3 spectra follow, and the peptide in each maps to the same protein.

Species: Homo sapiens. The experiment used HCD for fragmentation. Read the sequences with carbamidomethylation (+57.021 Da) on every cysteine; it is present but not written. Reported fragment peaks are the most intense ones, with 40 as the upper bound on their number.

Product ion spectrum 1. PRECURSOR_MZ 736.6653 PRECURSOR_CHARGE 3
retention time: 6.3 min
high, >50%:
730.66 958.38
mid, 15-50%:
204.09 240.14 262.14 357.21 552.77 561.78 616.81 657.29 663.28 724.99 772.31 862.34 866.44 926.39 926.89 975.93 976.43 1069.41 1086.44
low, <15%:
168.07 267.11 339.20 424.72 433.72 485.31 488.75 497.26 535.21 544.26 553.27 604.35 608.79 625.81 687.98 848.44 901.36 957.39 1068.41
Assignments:
y2+ +DK: 262.14
y5+ +EHQ(deam): 657.29
y6+ +D: 772.31
y7+ +E: 901.36
y8+ +G: 958.38
y9+ +Q: 1086.44
y14++: 862.34
y15++ +K: 926.39
y16++ +V: 975.93
b3+ +EKV: 357.21
b4+ +K: 485.31
b7+ +HED: 866.44
b7++: 433.72
b9++ +QQ: 561.78
b10++ +Q: 625.81
y9-NH3+: 1069.41
y9-NH3++: 535.21
y11-NH3++: 663.28
b2-H2O+: 240.14
b3-H2O+: 339.20
b5-H2O+: 604.35
b7-H2O+: 848.44
b7-H2O++: 424.72
b8-H2O++: 488.75
b9-H2O++: 552.77
b9-NH3++: 553.27
b10-H2O++: 616.81
p-H2O+++: 730.66
int(HE): 267.11
y15++ isotope: 926.89
y16++ isotope: 976.43
Peptide candidates: {"EKVKHEDQQQGEDEHQ(deam)DK": "confident, 99%"}

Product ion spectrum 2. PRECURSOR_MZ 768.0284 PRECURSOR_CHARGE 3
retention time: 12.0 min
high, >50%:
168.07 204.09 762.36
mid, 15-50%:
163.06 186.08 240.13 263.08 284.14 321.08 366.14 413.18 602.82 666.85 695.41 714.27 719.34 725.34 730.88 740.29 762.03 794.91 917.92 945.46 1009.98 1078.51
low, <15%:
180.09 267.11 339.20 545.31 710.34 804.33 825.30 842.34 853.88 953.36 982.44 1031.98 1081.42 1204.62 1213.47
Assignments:
y2+ +HQ: 284.14
y3+ +E: 413.18
y6+ +GED: 714.27
y7+ +Q: 842.34
y10+ +DQQ: 1213.47
y12++ +HE: 740.29
y13++ +K: 804.33
y14++ +V: 853.88
y15++ +K: 917.92
y16++ +E: 982.44
y17++ +V: 1031.98
b2+ +(pyro)-QK: 240.13
b3+ +V: 339.20
b6+ +EKV: 695.41
b9++ +KHE: 545.31
b10+ +D: 1204.62
b10++: 602.82
b11++ +Q: 666.85
b12++ +Q: 730.88
b13++ +Q: 794.91
b16++ +GED: 945.46
b17++ +E: 1009.98
b18++ +H: 1078.51
y2-NH3+: 267.11
y7-NH3+: 825.30
y8-NH3+: 953.36
y9-NH3+: 1081.42
p-H2O+++: 762.03
p-NH3+++: 762.36
Peptide candidates: {"(pyro)-QKVEKVKHEDQQQGEDEHQ": "confident, 99%"}

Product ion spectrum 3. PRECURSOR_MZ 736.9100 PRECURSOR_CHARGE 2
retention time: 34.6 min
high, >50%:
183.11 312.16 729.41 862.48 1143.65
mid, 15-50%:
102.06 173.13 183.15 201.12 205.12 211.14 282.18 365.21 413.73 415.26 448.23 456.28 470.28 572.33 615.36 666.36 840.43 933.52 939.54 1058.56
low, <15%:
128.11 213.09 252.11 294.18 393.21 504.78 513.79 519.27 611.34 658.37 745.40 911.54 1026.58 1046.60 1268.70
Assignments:
y2+ +SV: 205.12
y4+ +PI: 415.26
y6+ +HN: 666.36
y8+ +PV: 862.48
y9+ +A: 933.52
y10+ +L: 1046.60
y11+ +P: 1143.65
y11++: 572.33
b2+ +VT: 201.12
b6+: 611.34
b10+: 1058.56
b12+ +PI: 1268.70
b2-H2O+: 183.11
b3-H2O+: 312.16
a2+: 173.13
int(PL-CO): 183.15
int(PL): 211.14
int(HN): 252.11
int(PLA): 282.18
int(PVHN): 448.23
int(PLAPVH): 615.36
int(PVHNPI): 658.37
Peptide candidates: {"VTQ(deam)PLAPVHNPISV": "confident, 99%"}

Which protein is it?
Beta-casein (CSN2, P05814).

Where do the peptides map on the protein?
QKVEKVKHEDQQQGEDEHQ (34-52), EKVKHEDQQQGEDEHQDK (37-54), VTQPLAPVHNPISV (213-226).

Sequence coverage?
Residue count: 35 covered of 226 total (15%).